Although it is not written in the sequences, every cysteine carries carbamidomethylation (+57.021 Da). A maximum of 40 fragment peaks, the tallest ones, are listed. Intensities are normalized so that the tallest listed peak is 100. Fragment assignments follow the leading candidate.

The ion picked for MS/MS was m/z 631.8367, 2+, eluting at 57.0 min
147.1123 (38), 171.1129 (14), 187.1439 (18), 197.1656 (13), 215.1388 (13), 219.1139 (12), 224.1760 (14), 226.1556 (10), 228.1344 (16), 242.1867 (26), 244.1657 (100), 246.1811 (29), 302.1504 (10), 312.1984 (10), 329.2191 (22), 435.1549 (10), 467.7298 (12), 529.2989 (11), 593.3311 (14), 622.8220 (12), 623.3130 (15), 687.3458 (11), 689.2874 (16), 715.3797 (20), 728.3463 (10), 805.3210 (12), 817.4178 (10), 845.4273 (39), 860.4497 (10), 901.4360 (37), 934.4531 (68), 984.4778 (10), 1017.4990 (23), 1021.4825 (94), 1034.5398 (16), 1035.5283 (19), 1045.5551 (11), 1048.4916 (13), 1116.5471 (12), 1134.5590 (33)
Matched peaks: {"y1": 147.1123, "y2": 246.1811, "y5": 593.3311, "y8": 934.4531, "y8^2": 467.7298, "y9": 1021.4825, "y10": 1134.5590, "b2": 242.1867, "b3": 329.2191, "b7": 817.4178, "b9": 1017.4990, "b10": 1116.5471, "b2-H2O": 224.1760, "precursor-H2O^2": 622.8220, "int. FA": 219.1139}
Candidate: KLSPEDFAEVK
How sure: 0.99
Modified residues: none
Molecular formula: C57H91N13O19
Precursor error: +2.7 ppm
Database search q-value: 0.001
From protein: EF-hand domain-containing protein (RvY_12712-1, A0A1D1VQV6)
Position in protein: 84-94
Taxon: Ramazzottius varieornatus
Precursor neutral mass: 1261.659 Da

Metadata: Organisms in this study: Ramazzottius varieornatus and Hypsibius exemplaris. The sample: material: storage cells; treatment: starved 48 h. Proteins were subjected to digestion with trypsin. Measured on Orbitrap Exploris 480 (HCD).